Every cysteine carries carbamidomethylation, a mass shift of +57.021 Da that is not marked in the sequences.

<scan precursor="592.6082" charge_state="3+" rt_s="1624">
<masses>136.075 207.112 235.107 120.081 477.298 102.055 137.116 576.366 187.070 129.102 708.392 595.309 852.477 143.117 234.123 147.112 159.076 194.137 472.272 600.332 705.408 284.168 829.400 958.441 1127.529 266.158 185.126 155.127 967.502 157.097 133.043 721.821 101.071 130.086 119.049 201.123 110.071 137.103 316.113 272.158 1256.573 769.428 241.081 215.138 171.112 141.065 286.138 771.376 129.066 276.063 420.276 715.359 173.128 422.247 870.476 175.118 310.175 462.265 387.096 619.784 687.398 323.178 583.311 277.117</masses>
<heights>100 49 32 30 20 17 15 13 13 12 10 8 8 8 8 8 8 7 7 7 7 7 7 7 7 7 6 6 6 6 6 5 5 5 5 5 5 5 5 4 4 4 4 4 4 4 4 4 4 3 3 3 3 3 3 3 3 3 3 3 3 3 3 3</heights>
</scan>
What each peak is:
  155.127 y1
  284.168 y2
  420.276 y3
  477.298 y4
  576.366 y5
  705.408 y6
  852.477 y7
  967.502 y8
  1127.529 y9
  1256.573 y10
  721.821 y12++
  235.107 b2
  137.116 y1-H2O
  266.158 y2-H2O
  687.398 y6-H2O
  619.784 y10-H2O++
  207.112 a2
  129.102 internal VG-CO
  143.117 internal AV-CO
  157.097 internal VG
  159.076 internal GE-CO
  171.112 internal AV
  187.070 internal GE
  194.137 internal GK[+8.0142]
  276.063 internal CD
  277.117 internal FE
  286.138 internal VGE
  316.113 internal GEE
  323.178 internal GK[+8.0142]E
  422.247 internal EVGK[+8.0142]
  102.055 Imm-E
  120.081 Imm-F
  133.043 Imm-C(cam)
  136.075 Imm-Y
Interpretation: YAVGEECDFEVGK[+8.0142]EK[+8.0142]
Probability correct: 99%
Formula: C64[13C]12H114N14[15N]4O28S
Matched intensity: 74%
Cleavages seen: 12 of 14
Protein: Tyrosine-protein kinase BAZ1B (BAZ1B, Q9UIG0)
Residues: 114-128
Measured neutral mass: 1774.803 Da

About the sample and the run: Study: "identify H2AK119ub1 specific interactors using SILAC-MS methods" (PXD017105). Sample from Homo sapiens. Recorded for this sample: strain: HEK293T; material: nuclear extract pull-down; extract: mononucleosome pull-down, in-gel digest; bait: H2AK119ub1 mononucleosome and unmodified H2A mononucleosome mixed. Protein digestion was performed with trypsin. The measurements used Q Exactive as the mass spectrometer and HCD for fragmentation.